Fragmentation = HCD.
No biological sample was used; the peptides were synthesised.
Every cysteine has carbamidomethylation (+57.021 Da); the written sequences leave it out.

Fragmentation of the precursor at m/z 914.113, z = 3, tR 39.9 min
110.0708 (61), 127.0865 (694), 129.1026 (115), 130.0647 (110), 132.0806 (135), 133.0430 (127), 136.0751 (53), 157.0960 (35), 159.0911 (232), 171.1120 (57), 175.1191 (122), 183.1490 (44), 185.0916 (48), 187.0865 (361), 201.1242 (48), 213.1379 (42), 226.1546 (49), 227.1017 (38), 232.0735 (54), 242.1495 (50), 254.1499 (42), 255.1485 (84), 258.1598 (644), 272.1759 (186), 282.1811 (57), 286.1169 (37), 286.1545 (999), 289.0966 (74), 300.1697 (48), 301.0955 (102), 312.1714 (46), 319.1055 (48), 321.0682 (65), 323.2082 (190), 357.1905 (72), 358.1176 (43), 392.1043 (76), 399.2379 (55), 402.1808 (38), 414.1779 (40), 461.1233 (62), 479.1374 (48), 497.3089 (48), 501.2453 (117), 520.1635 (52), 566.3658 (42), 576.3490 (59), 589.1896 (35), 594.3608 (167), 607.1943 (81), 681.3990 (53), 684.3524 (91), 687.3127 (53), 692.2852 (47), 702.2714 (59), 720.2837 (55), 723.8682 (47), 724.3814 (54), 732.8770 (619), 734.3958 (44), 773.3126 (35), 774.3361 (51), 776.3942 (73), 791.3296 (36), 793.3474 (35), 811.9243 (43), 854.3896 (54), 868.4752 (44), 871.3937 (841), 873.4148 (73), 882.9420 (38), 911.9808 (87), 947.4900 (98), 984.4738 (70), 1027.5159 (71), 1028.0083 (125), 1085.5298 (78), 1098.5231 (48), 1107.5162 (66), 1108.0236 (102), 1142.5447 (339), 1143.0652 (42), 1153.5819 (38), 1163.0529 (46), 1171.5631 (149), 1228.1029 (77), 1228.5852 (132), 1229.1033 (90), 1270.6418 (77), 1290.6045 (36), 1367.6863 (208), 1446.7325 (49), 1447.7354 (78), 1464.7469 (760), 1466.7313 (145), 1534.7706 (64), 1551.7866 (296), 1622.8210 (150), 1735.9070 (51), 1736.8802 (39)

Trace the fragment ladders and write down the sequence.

In neutral form, the 3+ precursor at m/z 914.113 has a mass of 2739.317 Da.

y fragments, read from the C-terminus, starting with one water and one proton (19.018):
y1 175.1191: +156.1013 = R
y3 501.2453: +326.1262 = a mass that would fit Y + Y
y? 687.3127: +186.0674 = a gap consistent with W, or A + D, or E + G
y? 774.3361: +87.0234 = S
y? 871.3937: +97.0576 = P
y? 984.4738: +113.0801 = L/I
y? 1085.5298: +101.0560 = T
y? 1142.5447: +57.0149 = G
y? 1270.6418: +128.0971 = K
y? 1367.6863: +97.0445 = P
y? 1464.7469: +97.0606 = P
y? 1551.7866: +87.0397 = S
y? 1622.8210: +71.0344 = A
y? 1735.9070: +113.0860 = L/I
Beyond the last y ion, up to the whole peptide (MH+): 1004.42 = a gap, not read here

b series | from N-terminus | start H+ (1.007):
b2 286.1545: +285.1472 = a gap consistent with E + R, or V + W
b3 399.2379: +113.0834 = L/I

Between the cleavages of b 399.2379 and y 1735.9070, by the precursor mass: 606.19 = a gap, not read here

The steps fix [285.1472 Da]L[606.19 Da]LASPPKGTLPS[186.0674 Da][326.1262 Da]R, where a mass stands for residues that they leave open. Read L as L or I.

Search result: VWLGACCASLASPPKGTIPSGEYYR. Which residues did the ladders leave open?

285.1472: VW, 285.148 by calculation
606.19: GAC[+57.0215]C[+57.0215]AS, 606.189 by calculation
186.0674: GE, 186.064 by calculation
326.1262: YY, 326.127 by calculation
Calculated mass 2739.315 Da; observed 2739.317 Da.

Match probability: 0.99
What each peak is: {"C(cam) immonium": 133.0430, "Y immonium": 136.0751, "int. SP-CO": 157.0960, "W immonium": 159.0911, "int. LG": 171.1120, "y1": 175.1191, "int. SP": 185.0916, "int. SL": 201.1242, "int. PK": 226.1546, "int. AC": 232.0735, "int. LGA": 242.1495, "a2": 258.1598, "int. WL-CO": 272.1759, "b2": 286.1545, "int. GAC": 289.0966, "int. WL": 300.1697, "int. CAS-H2O": 301.0955, "int. CAS": 319.1055, "int. CC": 321.0682, "int. PPK": 323.2082, "int. WLG": 357.1905, "int. ACC": 392.1043, "b3": 399.2379, "int. LGAC": 402.1808, "int. CCAS": 479.1374, "int. PKGTI": 497.3089, "y3": 501.2453, "int. PPKGTI": 594.3608, "y12^2": 684.3524, "y5": 687.3127, "y13-H2O^2": 723.8682, "y13^2": 732.8770, "y6": 774.3361, "y14^2": 776.3942, "y15^2": 811.9243, "y7": 871.3937, "y17^2": 911.9808, "y18^2": 947.4900, "y8": 984.4738, "b20^2": 1027.5159, "y9": 1085.5298, "y20-H2O^2": 1098.5231, "y20^2": 1107.5162, "y20^2 13C": 1108.0236, "y10": 1142.5447, "y22-NH3^2": 1163.0529, "y22^2": 1171.5631, "y23^2": 1228.1029, "y11": 1270.6418, "y12": 1367.6863, "y13-H2O": 1446.7325, "y13-NH3": 1447.7354, "y13": 1464.7469, "y14-NH3": 1534.7706, "y14": 1551.7866, "y15": 1622.8210, "y16": 1735.9070}